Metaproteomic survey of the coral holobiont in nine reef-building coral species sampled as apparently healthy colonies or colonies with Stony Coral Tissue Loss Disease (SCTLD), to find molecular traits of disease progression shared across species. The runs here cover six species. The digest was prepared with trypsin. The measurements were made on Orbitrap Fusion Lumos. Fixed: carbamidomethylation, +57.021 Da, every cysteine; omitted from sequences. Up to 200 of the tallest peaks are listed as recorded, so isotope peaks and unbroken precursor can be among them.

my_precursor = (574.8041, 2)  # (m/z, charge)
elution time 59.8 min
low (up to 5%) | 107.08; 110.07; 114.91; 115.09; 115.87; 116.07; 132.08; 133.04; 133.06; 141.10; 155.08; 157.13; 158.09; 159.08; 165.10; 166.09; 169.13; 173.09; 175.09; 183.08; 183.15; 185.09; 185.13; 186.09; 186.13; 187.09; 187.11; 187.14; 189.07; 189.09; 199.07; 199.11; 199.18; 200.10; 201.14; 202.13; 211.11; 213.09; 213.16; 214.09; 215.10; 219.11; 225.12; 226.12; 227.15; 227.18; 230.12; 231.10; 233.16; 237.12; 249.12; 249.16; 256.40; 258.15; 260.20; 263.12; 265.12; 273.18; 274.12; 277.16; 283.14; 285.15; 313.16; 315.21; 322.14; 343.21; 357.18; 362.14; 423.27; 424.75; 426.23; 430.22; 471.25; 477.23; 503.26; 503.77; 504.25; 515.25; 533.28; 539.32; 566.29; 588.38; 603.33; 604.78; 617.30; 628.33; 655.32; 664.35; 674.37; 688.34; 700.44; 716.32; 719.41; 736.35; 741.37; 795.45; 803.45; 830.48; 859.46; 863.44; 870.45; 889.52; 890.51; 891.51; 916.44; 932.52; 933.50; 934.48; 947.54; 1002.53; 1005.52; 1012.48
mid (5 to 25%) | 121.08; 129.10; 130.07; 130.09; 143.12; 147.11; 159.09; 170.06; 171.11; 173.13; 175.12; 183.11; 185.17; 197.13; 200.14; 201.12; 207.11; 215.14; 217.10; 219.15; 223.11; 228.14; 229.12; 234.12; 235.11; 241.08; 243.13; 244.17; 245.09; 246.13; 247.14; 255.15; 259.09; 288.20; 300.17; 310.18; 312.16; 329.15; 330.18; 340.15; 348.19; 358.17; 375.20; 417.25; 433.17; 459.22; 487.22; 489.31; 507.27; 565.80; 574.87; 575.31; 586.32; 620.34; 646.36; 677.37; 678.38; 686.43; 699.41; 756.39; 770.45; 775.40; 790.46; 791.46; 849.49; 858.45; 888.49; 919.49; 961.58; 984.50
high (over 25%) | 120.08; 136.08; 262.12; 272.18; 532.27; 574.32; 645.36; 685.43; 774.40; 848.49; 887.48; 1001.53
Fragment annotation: y1 +R 175.12; y2 +I 288.20; y3 +E 417.25; y4 +D 532.27; y5 +I 645.36; y6 +E 774.40; y7 +L 887.48; y8 +N 1001.53; b2 +FN 262.12; b3 +L 375.20; b4 +E 504.25; y1-NH3 158.09; y5-NH3 628.33; y6-H2O 756.39; y8-NH3 984.50; b2-NH3 245.09; b4-NH3 487.22; a2 234.12; p-H2O++ 565.80; p-NH3++ 566.29; internal NL-CO 200.14; internal ID-CO 201.12; internal LE-CO 215.14; internal LE-H2O 225.12; internal NL 228.14; internal ID 229.12; internal LE 243.13; internal NLE 357.18; internal LEID 471.25; immonium F 120.08; immonium F M+1 121.08; internal NL-CO M+1 201.14; internal ID-CO M+1 202.13; b2 M+1 263.12; y4 M+1 533.28; y5 M+1 646.36; y6 M+1 775.40; y7 M+1 888.49; y8 M+1 1002.53
Interpretation: FNLEIDEIR (confidence 99%)
Modified residues: none
Formula: C51H81N13O17
Precursor error: +5.5 ppm
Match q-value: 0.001
Order not fixed by the main ion series: none